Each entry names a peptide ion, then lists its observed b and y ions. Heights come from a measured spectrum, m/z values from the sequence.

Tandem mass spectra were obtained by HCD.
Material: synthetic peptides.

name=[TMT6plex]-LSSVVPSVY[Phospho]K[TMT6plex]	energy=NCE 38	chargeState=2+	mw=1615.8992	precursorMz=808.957
mz, RelativeIntensity, Annotation
343.254, 43, b1
376.276, 26, y1
430.286, 21, b2
451.733, 5, y5²⁺
517.318, 47, b3
616.387, 86, b4
619.305, 22, y2
715.455, 88, b5
718.374, 9, y3
805.406, 12, y4
812.508, 1, b6
899.540, 4, b7
902.459, 100, y5
998.608, 3, b8
1001.527, 15, y6
1100.595, 3, y7
1187.627, 4, y8
1274.660, 6, y9

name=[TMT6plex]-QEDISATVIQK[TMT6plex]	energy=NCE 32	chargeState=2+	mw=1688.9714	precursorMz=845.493
mz, RelativeIntensity, Annotation
358.229, 33, b1
376.276, 45, y1
487.271, 21, b2
504.334, 47, y2
602.298, 100, b3
617.418, 36, y3
715.382, 29, b4
716.487, 14, y4
802.414, 22, b5
817.534, 21, y5
873.452, 18, b6
888.572, 17, y6
974.499, 25, b7
975.604, 30, y7
1073.568, 24, b8
1088.688, 34, y8
1186.652, 23, b9
1203.715, 15, y9
1314.710, 13, b10
1332.757, 18, y10

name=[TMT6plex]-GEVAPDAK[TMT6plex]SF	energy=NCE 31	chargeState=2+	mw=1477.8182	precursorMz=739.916
mz, RelativeIntensity, Annotation
287.192, 9, b1
416.234, 73, b2
515.303, 68, b3
586.340, 96, b4
610.376, 11, y3
613.861, 62, b8²⁺
657.377, 45, b9²⁺
681.413, 100, y4
796.440, 6, y5
798.419, 98, b6
869.457, 6, b7
893.493, 95, y6
964.530, 45, y7
1063.599, 21, y8
1192.641, 6, y9

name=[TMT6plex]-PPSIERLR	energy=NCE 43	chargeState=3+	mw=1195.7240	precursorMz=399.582
mz, RelativeIntensity, Annotation
175.119, 100, y1
222.656, 22, y3²⁺
287.177, 3, y4²⁺
288.203, 43, y2
327.223, 33, b1
343.719, 5, y5²⁺
387.235, 5, y6²⁺
424.276, 3, b2
435.761, 37, y7²⁺
444.304, 8, y3
455.271, 6, b6²⁺
511.308, 73, b3
573.347, 5, y4
624.392, 7, b4
686.431, 3, y5
753.434, 2, b5
773.463, 6, y6
870.516, 25, y7

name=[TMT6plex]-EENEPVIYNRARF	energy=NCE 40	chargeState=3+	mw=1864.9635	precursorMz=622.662
mz, RelativeIntensity, Annotation
166.086, 2, y1
275.166, 1, y4²⁺
322.187, 3, y2
359.213, 15, b1
393.224, 7, y3
413.720, 2, y6²⁺
470.262, 3, y7²⁺
488.255, 26, b2
549.326, 1, y4
568.322, 35, y9²⁺
602.298, 58, b3
632.844, 2, y10²⁺
689.865, 6, y11²⁺
731.341, 100, b4
737.380, 4, b10²⁺
754.386, 5, y12²⁺
772.899, 6, b11²⁺
826.432, 5, y6
828.394, 9, b5
927.462, 18, b6
939.516, 4, y7
1038.584, 1, y8
1040.546, 3, b7
1135.637, 4, y9

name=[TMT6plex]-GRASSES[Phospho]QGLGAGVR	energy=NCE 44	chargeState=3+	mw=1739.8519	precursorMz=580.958
mz, RelativeIntensity, Annotation
175.119, 100, y1
222.150, 19, b2²⁺
257.669, 4, b3²⁺
274.187, 4, y2
287.192, 16, b1
331.209, 12, y3
344.701, 6, b5²⁺
402.246, 9, y4
409.222, 23, b6²⁺
459.267, 65, y5
572.352, 18, y6
601.362, 4, b4
629.373, 43, y7
757.432, 11, y8
817.437, 4, b6

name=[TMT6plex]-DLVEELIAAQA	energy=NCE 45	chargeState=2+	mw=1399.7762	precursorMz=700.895
mz, RelativeIntensity, Annotation
218.114, 6, y2
289.151, 1, y3
345.197, 20, b1
458.281, 25, b2
557.350, 31, b3
686.392, 43, b4
815.435, 100, b5
928.519, 33, b6
1041.603, 2, b7

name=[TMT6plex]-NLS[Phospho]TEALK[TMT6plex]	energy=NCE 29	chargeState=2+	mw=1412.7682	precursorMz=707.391
mz, RelativeIntensity, Annotation
344.213, 78, b1
376.276, 100, y1
457.297, 73, b2
489.360, 46, y2
560.397, 53, y3
790.487, 69, y5
854.386, 13, b5
925.423, 12, b6
957.486, 11, y6
1038.507, 14, b7